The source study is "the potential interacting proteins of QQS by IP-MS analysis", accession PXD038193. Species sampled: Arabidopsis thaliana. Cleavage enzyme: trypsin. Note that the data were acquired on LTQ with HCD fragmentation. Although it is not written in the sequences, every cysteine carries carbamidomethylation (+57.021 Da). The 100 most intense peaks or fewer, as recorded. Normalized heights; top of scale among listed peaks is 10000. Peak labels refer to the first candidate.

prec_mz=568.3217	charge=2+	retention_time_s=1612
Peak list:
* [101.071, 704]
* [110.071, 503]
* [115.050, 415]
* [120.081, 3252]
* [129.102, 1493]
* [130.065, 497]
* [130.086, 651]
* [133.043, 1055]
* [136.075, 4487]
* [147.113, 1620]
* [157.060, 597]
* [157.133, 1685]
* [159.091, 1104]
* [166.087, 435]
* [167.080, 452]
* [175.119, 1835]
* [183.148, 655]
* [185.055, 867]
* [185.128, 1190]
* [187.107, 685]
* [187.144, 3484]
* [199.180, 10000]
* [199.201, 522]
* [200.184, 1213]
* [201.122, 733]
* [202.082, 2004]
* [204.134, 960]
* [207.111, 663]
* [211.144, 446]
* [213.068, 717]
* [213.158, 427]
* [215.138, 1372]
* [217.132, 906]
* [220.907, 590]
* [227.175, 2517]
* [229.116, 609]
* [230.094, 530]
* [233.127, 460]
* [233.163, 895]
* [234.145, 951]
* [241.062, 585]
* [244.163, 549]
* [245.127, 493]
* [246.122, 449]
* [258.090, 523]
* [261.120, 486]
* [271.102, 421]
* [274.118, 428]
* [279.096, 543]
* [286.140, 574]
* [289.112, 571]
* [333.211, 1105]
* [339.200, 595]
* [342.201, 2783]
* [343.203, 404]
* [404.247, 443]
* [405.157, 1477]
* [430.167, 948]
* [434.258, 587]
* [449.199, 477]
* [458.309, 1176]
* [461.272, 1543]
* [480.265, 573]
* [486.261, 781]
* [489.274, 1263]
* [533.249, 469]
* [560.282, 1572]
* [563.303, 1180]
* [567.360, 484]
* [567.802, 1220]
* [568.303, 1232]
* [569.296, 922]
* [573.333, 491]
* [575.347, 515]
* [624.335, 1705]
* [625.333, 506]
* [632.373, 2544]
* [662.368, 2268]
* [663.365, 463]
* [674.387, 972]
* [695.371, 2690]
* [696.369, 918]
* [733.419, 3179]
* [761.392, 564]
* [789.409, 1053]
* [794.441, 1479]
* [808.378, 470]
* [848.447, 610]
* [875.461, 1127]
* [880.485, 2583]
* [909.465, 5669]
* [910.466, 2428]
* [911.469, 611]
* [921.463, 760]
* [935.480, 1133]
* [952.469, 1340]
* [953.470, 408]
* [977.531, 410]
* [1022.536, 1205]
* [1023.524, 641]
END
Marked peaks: [(147.11, "y1 +K"), (333.21, "y3 +SV"), (404.25, "y4 +A"), (461.27, "y5 +G"), (624.34, "y6 +Y"), (695.37, "y7 +A"), (794.44, "y8 +V"), (909.47, "y9 +D"), (1022.54, "y10 +I"), (227.18, "b2 +II"), (342.20, "b3 +D"), (129.10, "y1-H2O"), (130.09, "y1-NH3"), (199.18, "a2"), (286.14, "int(DVA)"), (449.20, "int(DVAY)"), (136.08, "Imm-Y"), (200.18, "a2 iso1"), (343.20, "b3 iso1"), (625.33, "y6 iso1"), (696.37, "y7 iso1"), (910.47, "y9 iso1"), (911.47, "y9 iso2")]
Sequence: IIDVAYGASVK
Conf.: 99%
Calculated monoisotopic mass: 1134.6285 Da
Error: +0.3 ppm
Cleavages seen: 9 of 10
Precursor neutral mass: 1134.629 Da
Further peaks fit a co-eluting peptide: SNSWVESISK [z=2] - b2 202.08, y2 234.15, b3 289.11, y4 434.26, y5 563.30, y6 662.37, y7 848.45, y8 935.48